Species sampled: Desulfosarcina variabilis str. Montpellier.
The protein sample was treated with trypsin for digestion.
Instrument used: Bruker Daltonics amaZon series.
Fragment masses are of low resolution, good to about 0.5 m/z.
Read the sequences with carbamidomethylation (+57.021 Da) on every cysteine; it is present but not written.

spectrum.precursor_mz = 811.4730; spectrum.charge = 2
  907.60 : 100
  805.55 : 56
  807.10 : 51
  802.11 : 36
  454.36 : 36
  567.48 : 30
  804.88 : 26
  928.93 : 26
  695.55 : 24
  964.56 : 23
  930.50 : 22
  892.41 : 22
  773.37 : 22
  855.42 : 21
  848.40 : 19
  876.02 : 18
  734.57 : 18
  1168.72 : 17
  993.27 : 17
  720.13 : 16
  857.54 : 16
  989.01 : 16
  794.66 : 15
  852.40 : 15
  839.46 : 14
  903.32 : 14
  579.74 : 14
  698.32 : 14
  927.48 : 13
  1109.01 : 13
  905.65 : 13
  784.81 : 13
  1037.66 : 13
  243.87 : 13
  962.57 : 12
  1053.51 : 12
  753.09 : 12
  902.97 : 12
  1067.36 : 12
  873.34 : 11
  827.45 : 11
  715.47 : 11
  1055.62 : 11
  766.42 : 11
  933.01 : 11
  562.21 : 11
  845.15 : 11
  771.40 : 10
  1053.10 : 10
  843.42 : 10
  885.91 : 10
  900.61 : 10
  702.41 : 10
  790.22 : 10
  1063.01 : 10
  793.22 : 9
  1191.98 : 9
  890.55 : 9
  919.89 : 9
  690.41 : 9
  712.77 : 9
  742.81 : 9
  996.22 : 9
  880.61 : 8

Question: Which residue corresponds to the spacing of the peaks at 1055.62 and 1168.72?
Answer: The match is leucine or isoleucine (L/I): gap 113.10, residue mass 113.08.

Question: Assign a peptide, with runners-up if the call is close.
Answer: DDSINGILVQLPLPK
Probability correct: 99%
Other possibilities: none found

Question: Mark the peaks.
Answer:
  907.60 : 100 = y_8+
  805.55 : 56 = ?
  807.10 : 51 = ?
  802.11 : 36 = precursor-H2O++
  454.36 : 36 = y_4+
  567.48 : 30 = y_5+
  804.88 : 26 = ?
  928.93 : 26 = ?
  695.55 : 24 = y_6+
  964.56 : 23 = ?
  930.50 : 22 = ?
  892.41 : 22 = ?
  773.37 : 22 = ?
  855.42 : 21 = ?
  848.40 : 19 = ?
  876.02 : 18 = ?
  734.57 : 18 = ?
  1168.72 : 17 = b_11+
  993.27 : 17 = ?
  720.13 : 16 = ?
  857.54 : 16 = ?
  989.01 : 16 = ?
  794.66 : 15 = y_7+
  852.40 : 15 = ?
  839.46 : 14 = ?
  903.32 : 14 = ?
  579.74 : 14 = ?
  698.32 : 14 = ?
  927.48 : 13 = b_9+
  1109.01 : 13 = ?
  905.65 : 13 = ?
  784.81 : 13 = ?
  1037.66 : 13 = b_10-H2O+
  243.87 : 13 = ?
  962.57 : 12 = ?
  1053.51 : 12 = ?
  753.09 : 12 = ?
  902.97 : 12 = ?
  1067.36 : 12 = ?
  873.34 : 11 = ?
  827.45 : 11 = ?
  715.47 : 11 = b_7+
  1055.62 : 11 = b_10+
  766.42 : 11 = ?
  933.01 : 11 = ?
  562.21 : 11 = ?
  845.15 : 11 = ?
  771.40 : 10 = ?
  1053.10 : 10 = ?
  843.42 : 10 = ?
  885.91 : 10 = ?
  900.61 : 10 = ?
  702.41 : 10 = ?
  790.22 : 10 = ?
  1063.01 : 10 = ?
  793.22 : 9 = ?
  1191.98 : 9 = ?
  890.55 : 9 = ?
  919.89 : 9 = ?
  690.41 : 9 = ?
  712.77 : 9 = ?
  742.81 : 9 = ?
  996.22 : 9 = ?
  880.61 : 8 = ?

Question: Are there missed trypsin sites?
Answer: No site was missed.

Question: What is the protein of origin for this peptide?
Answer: Bifunctional protein FolD (folD2, A0A5K7ZES4, Desulfosarcina ovata), residues 89 to 103; it is shared, with other genes numbering 1.

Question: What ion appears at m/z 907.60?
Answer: The peak at m/z 907.60 comes from y_8+, that is, the last 8 residues (LVQLPLPK), charge 1+.

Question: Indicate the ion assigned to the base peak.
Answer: m/z 907.60 is identified as y_8+, representing the last 8 residues (LVQLPLPK), charge 1+.